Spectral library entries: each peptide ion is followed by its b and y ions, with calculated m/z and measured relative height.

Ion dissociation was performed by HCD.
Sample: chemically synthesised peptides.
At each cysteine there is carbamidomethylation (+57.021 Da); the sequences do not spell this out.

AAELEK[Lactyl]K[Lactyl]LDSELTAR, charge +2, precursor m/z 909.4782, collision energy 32
(143.081 88) (b2)|(175.119 74) (y1)|(246.156 20) (y2)
(272.124 100) (b3)|(347.204 20) (y3)|(385.208 23) (b4)
(396.198 4) (y7(2+))|(460.288 31) (y4)|(514.251 22) (b5)
(589.330 28) (y5)|(676.362 36) (y6)|(714.367 29) (b6)
(791.389 48) (y7)|(838.441 1) (y13(2+))|(873.960 6) (y14(2+))
(904.473 72) (y8)|(914.483 8) (b7)|(1027.567 3) (b8)
(1104.589 62) (y9)|(1142.594 5) (b9)|(1229.626 2) (b10)
(1304.706 29) (y10)|(1433.748 11) (y11)|(1546.832 4) (y12)

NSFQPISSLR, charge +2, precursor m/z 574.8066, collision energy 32
(175.119 18) (y1)|(202.082 20) (b2)|(288.179 1) (y5(2+))
(288.203 9) (y2)|(336.706 4) (y6(2+))|(349.151 21) (b3)
(375.235 2) (y3)|(462.267 9) (y4)|(477.209 1) (b4)
(517.785 1) (y9(2+))|(575.351 77) (y5)|(672.404 100) (y6)
(800.462 18) (y7)|(947.531 10) (y8)|(1034.563 1) (y9)

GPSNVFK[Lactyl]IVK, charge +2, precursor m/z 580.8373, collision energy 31
(147.113 82) (y1)|(155.081 79) (b2)|(242.114 32) (b3)
(246.181 28) (y2)|(356.156 17) (b4)|(359.265 23) (y3)
(401.708 2) (b7(2+))|(403.263 3) (y6(2+))|(455.225 19) (b5)
(552.327 22) (y9(2+))|(559.381 23) (y4)|(602.293 4) (b6)
(706.450 100) (y5)|(802.409 7) (b7)|(805.518 36) (y6)
(915.493 6) (b8)|(919.561 32) (y7)|(1006.593 62) (y8)
(1014.562 1) (b9)

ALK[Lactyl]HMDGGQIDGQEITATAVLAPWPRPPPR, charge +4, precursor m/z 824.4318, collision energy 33
(175.119 7) (y1)|(185.128 3) (b2)|(360.219 1) (y6(2+))
(385.245 4) (b3)|(453.259 3) (y7(2+))|(466.277 10) (y4)
(501.785 9) (y8(2+))|(505.740 10) (b9(2+))|(522.303 6) (b4)
(537.304 11) (y9(2+))|(562.282 3) (b10(2+))|(593.846 13) (y10(2+))
(619.795 6) (b11(2+))|(643.380 23) (y11(2+))|(648.306 2) (b12(2+))
(653.344 5) (b5)|(678.899 25) (y12(2+))|(712.335 3) (b13(2+))
(719.431 2) (y6)|(729.422 47) (y13(2+))|(764.941 45) (y14(2+))
(768.371 10) (b6)|(776.857 10) (b14(2+))|(815.465 100) (y15(2+))
(825.392 2) (b7)|(872.007 46) (y16(2+))|(882.414 9) (b8)
(936.528 32) (y17(2+))|(1000.557 3) (y18(2+))|(1002.563 7) (y8)
(1010.472 34) (b9)|(1029.068 13) (y19(2+))|(1073.600 4) (y9)
(1086.582 17) (y20(2+))|(1123.556 16) (b10)|(1143.124 3) (y21(2+))
(1186.684 3) (y10)|(1195.605 2) (b23(2+))|(1235.664 7) (y23(2+))
(1238.583 12) (b11)|(1295.605 6) (b12)|(1423.663 4) (b13)
(1552.706 5) (b14)|(1665.790 1) (b15)

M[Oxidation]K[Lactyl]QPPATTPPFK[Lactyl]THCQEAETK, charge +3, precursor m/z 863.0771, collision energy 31
(147.113 74) (y1)|(248.160 12) (y2)|(287.139 3) (b4(2+))
(348.159 100) (b2)|(353.174 5) (y6(2+))|(377.203 7) (y3)
(448.240 6) (y4)|(476.217 90) (b3)|(569.284 3) (b10(2+))
(573.270 3) (b4)|(577.283 2) (y5)|(670.323 11) (b5)
(705.341 18) (y6)|(741.360 5) (b6)|(793.400 3) (b13(2+))
(822.888 3) (y13(2+))|(842.408 1) (b7)|(861.930 1) (b14(2+))
(923.936 1) (y15(2+))|(943.455 1) (b8)|(1005.974 6) (b16(2+))
(1106.014 1) (b18(2+))|(1137.561 2) (b10)

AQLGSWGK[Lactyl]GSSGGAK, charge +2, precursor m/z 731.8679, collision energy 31
(147.113 10) (y1)|(200.103 100) (b2)|(275.171 2) (y3)
(282.143 1) (y7(2+))|(313.187 5) (b3)|(332.193 10) (y4)
(370.208 4) (b4)|(419.225 17) (y5)|(457.241 5) (b5)
(506.257 1) (y6)|(547.267 4) (y11(2+))|(563.278 26) (y7)
(632.320 14) (y13(2+))|(820.416 30) (y9)|(957.479 2) (b9)
(1006.495 32) (y10)|(1044.511 11) (b10)|(1093.527 9) (y11)
(1150.549 47) (y12)|(1263.633 18) (y13)

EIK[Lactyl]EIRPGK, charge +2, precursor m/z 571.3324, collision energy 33
(147.113 20) (y1)|(204.134 5) (y2)|(243.134 5) (b2)
(301.187 34) (y3)|(443.250 12) (b3)|(450.269 58) (y7(2+))
(457.288 41) (y4)|(506.811 8) (y8(2+))|(570.372 61) (y5)
(572.293 3) (b4)|(699.415 93) (y6)|(841.478 10) (b6)
(899.531 100) (y7)|(995.552 5) (b8)|(1012.615 2) (y8)

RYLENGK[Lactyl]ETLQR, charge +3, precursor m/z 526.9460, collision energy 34
(175.119 39) (y1)|(303.178 23) (y2)|(320.172 4) (b2)
(416.262 25) (y3)|(423.738 4) (y6(2+))|(433.256 12) (b3)
(509.270 1) (y8(2+))|(517.309 68) (y4)|(562.298 23) (b4)
(630.333 2) (y10(2+))|(646.352 100) (y5)|(676.341 13) (b5)
(733.363 65) (b6)|(846.468 9) (y6)|(903.489 6) (y7)
(933.479 9) (b7)|(1062.521 4) (b8)

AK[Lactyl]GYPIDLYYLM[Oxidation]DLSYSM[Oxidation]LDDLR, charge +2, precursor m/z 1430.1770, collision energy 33
(175.119 48) (y1)|(272.160 47) (b2)|(288.203 85) (y2)
(329.182 100) (b3)|(403.230 27) (y3)|(1028.472 14) (y8)
(1115.504 19) (y9)|(1228.588 16) (y10)

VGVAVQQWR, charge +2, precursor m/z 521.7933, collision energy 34
(157.097 20) (b2)|(175.119 63) (y1)|(256.166 23) (b3)
(327.203 18) (b4)|(361.198 6) (y2)|(426.271 3) (b5)
(489.257 13) (y3)|(617.315 50) (y4)|(716.384 56) (y5)
(787.421 100) (y6)|(886.489 13) (y7)|(943.511 51) (y8)